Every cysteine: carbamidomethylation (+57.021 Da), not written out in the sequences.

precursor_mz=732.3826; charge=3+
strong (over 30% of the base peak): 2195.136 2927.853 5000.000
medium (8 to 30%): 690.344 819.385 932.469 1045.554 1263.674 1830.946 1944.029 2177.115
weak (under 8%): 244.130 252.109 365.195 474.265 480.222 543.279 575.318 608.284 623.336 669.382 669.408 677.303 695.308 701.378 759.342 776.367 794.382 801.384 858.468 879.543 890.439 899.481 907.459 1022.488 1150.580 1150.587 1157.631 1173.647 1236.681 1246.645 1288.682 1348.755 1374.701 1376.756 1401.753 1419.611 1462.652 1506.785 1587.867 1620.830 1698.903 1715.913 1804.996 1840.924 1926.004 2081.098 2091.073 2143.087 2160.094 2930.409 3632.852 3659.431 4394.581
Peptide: NHIDQSVIDKLIEDTGLER (0.99)
PTMs: none; Chemical formula: C93H155N27O34; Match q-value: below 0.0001; Order taken from the database: G16-R19
Peak labels:
474.265  y4
575.318  y5
690.344  y6
819.385  y7
932.469  y8
1045.554  y9
1173.647  y10
1288.682  y11
1401.753  y12
701.378  y12 2+
1587.867  y14
1715.913  y15
858.468  y15 2+
1830.946  y16
1944.029  y17
2081.098  y18
252.109  b2
365.195  b3
480.222  b4
608.284  b5
695.308  b6
794.382  b7
907.459  b8
1022.488  b9
1150.587  b10
1263.674  b11
1376.756  b12
1620.830  b14
801.384  y7-H2O
1698.903  y15-NH3
1926.004  y17-H2O
677.303  b6-H2O
776.367  b7-H2O
890.439  b8-NH3
1246.645  b11-NH3
623.336  b11-H2O 2+
1348.755  a12
2195.136  prec
244.130  DK internal

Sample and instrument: This sample is of Adineta vaga origin. Sample details: material: whole animal soluble protein extract. Proteolytic enzyme: trypsin. The spectra were recorded on timsTOF Pro.